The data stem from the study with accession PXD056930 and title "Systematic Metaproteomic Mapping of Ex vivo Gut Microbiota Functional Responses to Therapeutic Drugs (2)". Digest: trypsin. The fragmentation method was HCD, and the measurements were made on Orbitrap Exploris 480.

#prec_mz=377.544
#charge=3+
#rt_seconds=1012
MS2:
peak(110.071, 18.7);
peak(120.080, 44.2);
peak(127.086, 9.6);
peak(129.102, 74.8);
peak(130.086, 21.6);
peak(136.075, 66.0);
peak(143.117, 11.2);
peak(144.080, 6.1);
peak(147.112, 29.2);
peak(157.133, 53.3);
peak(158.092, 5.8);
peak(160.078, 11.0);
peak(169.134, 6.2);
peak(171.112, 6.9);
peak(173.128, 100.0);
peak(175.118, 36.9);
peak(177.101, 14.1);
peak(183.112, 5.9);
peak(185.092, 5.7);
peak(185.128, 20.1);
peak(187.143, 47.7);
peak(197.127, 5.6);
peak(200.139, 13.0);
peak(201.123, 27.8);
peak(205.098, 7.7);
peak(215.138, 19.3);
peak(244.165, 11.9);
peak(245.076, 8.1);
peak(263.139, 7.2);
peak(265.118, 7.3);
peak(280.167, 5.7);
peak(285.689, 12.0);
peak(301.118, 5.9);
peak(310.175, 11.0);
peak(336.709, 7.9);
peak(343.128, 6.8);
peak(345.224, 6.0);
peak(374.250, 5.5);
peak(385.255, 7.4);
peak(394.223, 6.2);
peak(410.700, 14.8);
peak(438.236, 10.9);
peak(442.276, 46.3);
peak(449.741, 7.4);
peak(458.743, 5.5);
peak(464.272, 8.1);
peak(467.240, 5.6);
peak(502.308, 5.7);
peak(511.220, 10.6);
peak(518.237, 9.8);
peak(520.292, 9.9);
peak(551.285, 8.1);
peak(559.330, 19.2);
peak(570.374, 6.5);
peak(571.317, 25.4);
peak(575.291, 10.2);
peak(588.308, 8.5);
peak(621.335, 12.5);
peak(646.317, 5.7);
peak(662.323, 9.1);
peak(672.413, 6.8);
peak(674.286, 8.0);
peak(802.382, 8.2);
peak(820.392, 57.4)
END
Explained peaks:
* 158.092 = y(1)-NH3+
* 175.118 = y(1)+
* 187.143 = a(2)+
* 197.127 = b(2)-H2O+
* 215.138 = b(2)+
* 280.167 = y(5)++
* 336.709 = y(6)++
* 374.250 = y(3)+
* 394.223 = y(7)++
* 449.741 = y(8)-H2O++
* 458.743 = y(8)++
* 502.308 = y(4)+
* 559.330 = y(5)+
* 672.413 = y(6)+
Assignment: TLEDLGQAKR
How sure: 99%
Other contenders: -
Modifications: none
Chemical formula: C47H83N15O17
Explained intensity: 17%
Cleavage: one end was not made by the enzyme
Residues whose order the peaks leave open: T1-L2, A8-K9